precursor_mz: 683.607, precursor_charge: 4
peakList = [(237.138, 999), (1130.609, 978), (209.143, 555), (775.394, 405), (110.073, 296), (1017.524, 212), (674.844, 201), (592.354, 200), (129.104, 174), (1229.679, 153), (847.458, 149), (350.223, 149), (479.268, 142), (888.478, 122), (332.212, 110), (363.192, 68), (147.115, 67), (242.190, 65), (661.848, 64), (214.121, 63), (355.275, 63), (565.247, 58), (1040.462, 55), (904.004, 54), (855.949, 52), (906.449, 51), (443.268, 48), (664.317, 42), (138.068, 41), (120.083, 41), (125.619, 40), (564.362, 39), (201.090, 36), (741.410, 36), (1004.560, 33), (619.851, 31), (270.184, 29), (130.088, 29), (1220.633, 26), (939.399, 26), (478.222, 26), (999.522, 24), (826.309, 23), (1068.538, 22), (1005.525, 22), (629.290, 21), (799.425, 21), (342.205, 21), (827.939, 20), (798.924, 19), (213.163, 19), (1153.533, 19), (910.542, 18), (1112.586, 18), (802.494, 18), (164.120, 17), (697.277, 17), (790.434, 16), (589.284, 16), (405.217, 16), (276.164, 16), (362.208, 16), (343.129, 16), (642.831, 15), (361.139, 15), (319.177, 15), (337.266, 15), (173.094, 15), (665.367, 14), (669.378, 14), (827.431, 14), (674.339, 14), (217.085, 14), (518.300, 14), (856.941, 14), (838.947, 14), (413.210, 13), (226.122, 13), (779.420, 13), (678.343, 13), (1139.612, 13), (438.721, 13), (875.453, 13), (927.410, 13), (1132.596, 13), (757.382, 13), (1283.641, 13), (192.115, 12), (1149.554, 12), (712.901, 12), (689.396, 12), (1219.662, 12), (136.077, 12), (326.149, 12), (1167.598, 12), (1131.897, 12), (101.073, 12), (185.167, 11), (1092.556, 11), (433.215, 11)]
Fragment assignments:
- 147.115: y1
- 443.268: y4
- 910.542: y8
- 342.205: y9+++
- 1139.612: y10
- 619.851: y11++
- 669.378: y12++
- 712.901: y13++
- 741.410: y14++
- 798.924: y15++
- 827.431: y16++
- 855.949: y17++
- 405.217: b3
- 665.367: b5
- 779.420: b6
- 129.104: y1-H2O
- 130.088: y1-NH3
- 1283.641: y24-H2O++
- 875.453: b7-H2O
- 438.721: b7-NH3++
- 101.073: immonium Q
- 120.083: immonium F
- 799.425: y15++ iso1
- 827.939: y16++ iso1
Peptide candidates: {"FKEFLNNQGGDGSVVDNPEKLPQAK": "strong, 90%"}
Modified residues: none
Molecular formula: C120H187N33O40
Monoisotopic mass: 2730.3613 Da
Matched intensity: 10%
Bonds covered: 15 of 24
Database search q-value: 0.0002
Neutral mass: 2730.399 Da
Stretches of unproven order: F1-E3, F4-L5, N7-Q8, P18-L21, P22-A24
Apparently also in the isolation window: HVIEIPLSDSEK (2+, m/z 683.88): b2 237.138, b3 350.223, y3 363.192, y4 478.222, b4 479.268, b5 592.354, y6 678.343, y7 775.394, b7 802.494, y8 888.478, y9 1017.524, y10 1130.609, b11 1220.633, y11 1229.679

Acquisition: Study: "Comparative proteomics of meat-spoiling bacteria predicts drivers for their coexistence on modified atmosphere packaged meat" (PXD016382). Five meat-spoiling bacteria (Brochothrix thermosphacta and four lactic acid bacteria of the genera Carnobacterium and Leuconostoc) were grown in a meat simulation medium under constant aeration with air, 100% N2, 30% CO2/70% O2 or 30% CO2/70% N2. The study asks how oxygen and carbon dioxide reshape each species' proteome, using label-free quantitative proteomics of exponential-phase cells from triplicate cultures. Sample details: material: bacterial cells; medium: meat simulation medium; time: exponential growth phase. Peptides were produced with trypsin as the protease. These are HCD spectra acquired on Q Exactive HF-X.